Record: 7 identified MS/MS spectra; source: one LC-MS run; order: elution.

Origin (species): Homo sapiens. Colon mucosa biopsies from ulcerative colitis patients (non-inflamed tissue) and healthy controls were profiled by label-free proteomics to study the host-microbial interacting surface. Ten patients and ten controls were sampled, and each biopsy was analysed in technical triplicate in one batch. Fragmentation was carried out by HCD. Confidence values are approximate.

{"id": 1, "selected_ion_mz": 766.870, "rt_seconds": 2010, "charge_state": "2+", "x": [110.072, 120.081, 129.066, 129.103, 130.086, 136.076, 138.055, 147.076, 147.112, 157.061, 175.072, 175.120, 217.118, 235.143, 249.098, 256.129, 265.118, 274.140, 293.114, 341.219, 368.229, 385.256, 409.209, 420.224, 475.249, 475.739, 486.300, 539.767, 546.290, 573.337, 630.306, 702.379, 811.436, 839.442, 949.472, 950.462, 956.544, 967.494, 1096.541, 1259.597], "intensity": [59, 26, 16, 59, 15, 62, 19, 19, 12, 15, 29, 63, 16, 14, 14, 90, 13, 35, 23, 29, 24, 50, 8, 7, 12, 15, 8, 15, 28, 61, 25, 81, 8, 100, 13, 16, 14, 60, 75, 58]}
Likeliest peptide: SSVYEQHESTPLR 99%
Monoisotopic mass: 1531.7267 Da | Bonds covered: 10 of 12 | Protein's organism: Homo sapiens | Neutral mass: 1531.725 Da
Fragment matches: 110.072 -> H immonium, 136.076 -> Y immonium, 147.076 -> a2, 157.061 -> b2-H2O, 175.072 -> b2, 175.120 -> y1, 256.129 -> b3-H2O, 265.118 -> internal-YE-CO, 274.140 -> b3, 293.114 -> internal-YE, 368.229 -> y3-NH3, 385.256 -> y3, 420.224 -> y7++, 475.249 -> y8-H2O++, 475.739 -> y8-NH3++, 486.300 -> y4, 539.767 -> y9-H2O++, 573.337 -> y5, 630.306 -> y10++, 702.379 -> y6, 839.442 -> y7, 950.462 -> y8-NH3, 967.494 -> y8, 1096.541 -> y9, 1259.597 -> y10

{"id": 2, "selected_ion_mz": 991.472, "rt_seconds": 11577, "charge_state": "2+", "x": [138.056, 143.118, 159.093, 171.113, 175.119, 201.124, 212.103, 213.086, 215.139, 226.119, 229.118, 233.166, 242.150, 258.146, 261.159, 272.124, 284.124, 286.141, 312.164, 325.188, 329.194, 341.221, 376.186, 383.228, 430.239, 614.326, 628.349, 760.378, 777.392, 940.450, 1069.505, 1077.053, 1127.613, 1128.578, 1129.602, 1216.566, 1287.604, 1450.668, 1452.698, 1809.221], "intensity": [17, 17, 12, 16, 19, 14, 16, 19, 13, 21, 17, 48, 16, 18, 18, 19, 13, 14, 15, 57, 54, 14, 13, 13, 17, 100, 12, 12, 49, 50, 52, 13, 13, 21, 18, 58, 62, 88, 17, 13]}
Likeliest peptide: FLDGVYAFEYYPSTPGR 99%
Monoisotopic mass: 1980.9258 Da | Bonds covered: 12 of 16 | Protein's organism: Homo sapiens | Neutral mass: 1980.929 Da
Fragment matches: 175.119 -> y1, 201.124 -> internal-LD-CO, 229.118 -> internal-LD, 233.166 -> a2, 261.159 -> b2, 272.124 -> internal-DGV, 286.141 -> internal-LDG, 312.164 -> y3-NH3, 329.194 -> y3, 376.186 -> b3, 430.239 -> y4, 614.326 -> y6, 777.392 -> y7, 940.450 -> y8, 1069.505 -> y9, 1216.566 -> y10, 1287.604 -> y11, 1450.668 -> y12

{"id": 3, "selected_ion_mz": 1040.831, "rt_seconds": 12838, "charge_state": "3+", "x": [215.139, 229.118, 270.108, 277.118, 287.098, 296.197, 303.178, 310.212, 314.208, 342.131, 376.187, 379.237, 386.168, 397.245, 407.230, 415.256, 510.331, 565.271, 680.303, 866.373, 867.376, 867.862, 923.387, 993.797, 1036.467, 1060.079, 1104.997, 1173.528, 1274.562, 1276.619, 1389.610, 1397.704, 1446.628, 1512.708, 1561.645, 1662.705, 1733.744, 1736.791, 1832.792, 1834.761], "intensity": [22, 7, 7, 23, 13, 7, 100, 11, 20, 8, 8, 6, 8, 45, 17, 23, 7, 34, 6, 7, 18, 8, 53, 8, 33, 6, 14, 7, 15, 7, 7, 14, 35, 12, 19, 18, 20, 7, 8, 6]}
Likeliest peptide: SLLTIDNGVFEVVATN[+0.9840]GDTHLGGEDFDQR 99%
Monoisotopic mass: 3119.4684 Da | Bonds covered: 16 of 28 | Protein's organism: Homo sapiens | Neutral mass: 3119.471 Da
Fragment matches: 215.139 -> internal-LT, 229.118 -> internal-ID, 277.118 -> internal-FE, 287.098 -> internal-DNG, 296.197 -> b3-H2O, 303.178 -> y2, 314.208 -> b3, 376.187 -> internal-VFE, 386.168 -> internal-DNGV, 397.245 -> b4-H2O, 415.256 -> b4, 510.331 -> b5-H2O, 565.271 -> y4, 680.303 -> y5, 866.373 -> y7, 867.376 -> y16++, 923.387 -> y8, 1036.467 -> y9, 1173.528 -> y10, 1274.562 -> y11, 1389.610 -> y12, 1446.628 -> y13, 1561.645 -> y14, 1662.705 -> y15, 1733.744 -> y16, 1832.792 -> y17

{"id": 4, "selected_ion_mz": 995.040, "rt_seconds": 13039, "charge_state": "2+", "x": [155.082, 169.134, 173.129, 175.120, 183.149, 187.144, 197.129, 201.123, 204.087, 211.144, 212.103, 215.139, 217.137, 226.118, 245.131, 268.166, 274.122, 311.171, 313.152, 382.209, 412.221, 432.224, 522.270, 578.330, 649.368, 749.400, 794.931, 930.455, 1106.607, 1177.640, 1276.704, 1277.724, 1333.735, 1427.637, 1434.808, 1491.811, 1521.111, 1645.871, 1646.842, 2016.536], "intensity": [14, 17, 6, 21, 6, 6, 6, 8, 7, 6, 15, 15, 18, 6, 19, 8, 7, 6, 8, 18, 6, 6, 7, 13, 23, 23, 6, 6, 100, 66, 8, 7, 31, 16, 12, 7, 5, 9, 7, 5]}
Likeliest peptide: IMVGPGTGVAPFIGFIQER 99%
Monoisotopic mass: 1988.0554 Da | Bonds covered: 11 of 18 | Protein's organism: Homo sapiens | Neutral mass: 1988.065 Da
Fragment matches: 155.082 -> internal-GP, 175.120 -> y1, 212.103 -> internal-GPG, 217.137 -> a2, 245.131 -> b2, 268.166 -> internal-VAP, 311.171 -> internal-VGPG, 313.152 -> internal-GPGT, 412.221 -> internal-PGTGV, 432.224 -> y3, 749.400 -> y6, 794.931 -> y15++, 1106.607 -> y9, 1177.640 -> y10, 1276.704 -> y11, 1333.735 -> y12, 1491.811 -> y14, 1645.871 -> y16

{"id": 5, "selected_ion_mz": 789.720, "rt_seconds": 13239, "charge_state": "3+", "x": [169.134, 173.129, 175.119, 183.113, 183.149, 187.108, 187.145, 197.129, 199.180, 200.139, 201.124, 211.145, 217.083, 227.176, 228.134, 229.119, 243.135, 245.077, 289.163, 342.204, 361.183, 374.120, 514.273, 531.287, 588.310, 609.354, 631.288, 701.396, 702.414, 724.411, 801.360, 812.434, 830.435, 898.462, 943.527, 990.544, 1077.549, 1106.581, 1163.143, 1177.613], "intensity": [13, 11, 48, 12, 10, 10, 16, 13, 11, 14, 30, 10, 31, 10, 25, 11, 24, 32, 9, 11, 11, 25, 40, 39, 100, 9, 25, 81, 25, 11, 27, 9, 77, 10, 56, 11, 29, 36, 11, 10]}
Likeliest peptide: DEELKDAFQNAYLELGGLGER 99%
Monoisotopic mass: 2366.1390 Da | Bonds covered: 12 of 20 | Protein's organism: Homo sapiens | Neutral mass: 2366.138 Da
Fragment matches: 175.119 -> y1, 217.083 -> a2, 228.134 -> internal-LGG, 243.135 -> internal-EL, 245.077 -> b2, 361.183 -> y3, 374.120 -> b3, 531.287 -> y5, 588.310 -> y6, 631.288 -> b11++, 701.396 -> y7, 801.360 -> b7, 812.434 -> y8-H2O, 830.435 -> y8, 943.527 -> y9, 1106.581 -> y10, 1177.613 -> y11

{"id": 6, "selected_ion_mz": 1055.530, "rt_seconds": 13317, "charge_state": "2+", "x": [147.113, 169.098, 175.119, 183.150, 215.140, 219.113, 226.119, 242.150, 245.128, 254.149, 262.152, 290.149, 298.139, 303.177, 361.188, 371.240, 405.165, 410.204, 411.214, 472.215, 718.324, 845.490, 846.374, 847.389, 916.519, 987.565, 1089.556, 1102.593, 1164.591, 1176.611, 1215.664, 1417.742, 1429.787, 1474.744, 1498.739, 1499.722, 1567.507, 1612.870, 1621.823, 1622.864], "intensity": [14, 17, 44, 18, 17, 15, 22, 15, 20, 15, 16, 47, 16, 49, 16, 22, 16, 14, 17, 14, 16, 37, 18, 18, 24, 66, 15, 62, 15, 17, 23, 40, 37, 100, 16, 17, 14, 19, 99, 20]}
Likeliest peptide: AAFAQFGSDLDAATQQLLSR 99%
Monoisotopic mass: 2109.0491 Da | Bonds covered: 12 of 19 | Protein's organism: Homo sapiens | Neutral mass: 2109.045 Da
Fragment matches: 175.119 -> y1, 219.113 -> internal-AF, 242.150 -> internal-QL, 245.128 -> y2-NH3, 262.152 -> y2, 290.149 -> b3, 361.188 -> b4, 472.215 -> b5-NH3, 845.490 -> y7, 916.519 -> y8, 987.565 -> y9, 1102.593 -> y10, 1215.664 -> y11, 1417.742 -> y13, 1474.744 -> y14, 1621.823 -> y15

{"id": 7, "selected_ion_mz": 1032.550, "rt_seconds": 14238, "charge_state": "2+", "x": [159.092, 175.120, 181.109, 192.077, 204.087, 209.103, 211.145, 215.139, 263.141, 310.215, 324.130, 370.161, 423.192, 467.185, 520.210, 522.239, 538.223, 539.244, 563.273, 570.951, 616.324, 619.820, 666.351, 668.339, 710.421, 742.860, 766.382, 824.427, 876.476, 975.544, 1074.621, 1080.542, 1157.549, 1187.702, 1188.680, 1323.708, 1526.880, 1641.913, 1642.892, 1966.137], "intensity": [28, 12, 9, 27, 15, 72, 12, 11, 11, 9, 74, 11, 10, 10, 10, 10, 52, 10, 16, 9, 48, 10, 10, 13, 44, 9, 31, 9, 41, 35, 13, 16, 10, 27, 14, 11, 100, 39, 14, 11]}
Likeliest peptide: AHDVDPIELVVFLPALC[+57.0215]R 99%
Monoisotopic mass: 2063.0874 Da | Bonds covered: 11 of 17 | Protein's organism: Homo sapiens | Neutral mass: 2063.085 Da
Fragment matches: 175.120 -> y1, 181.109 -> a2, 209.103 -> b2, 211.145 -> internal-PI, 324.130 -> b3, 423.192 -> b4, 467.185 -> internal-HDVD, 520.210 -> b5-H2O, 538.223 -> b5, 616.324 -> y5, 668.339 -> b12++, 876.476 -> y7, 975.544 -> y8, 1074.621 -> y9, 1187.702 -> y10, 1526.880 -> y13, 1641.913 -> y14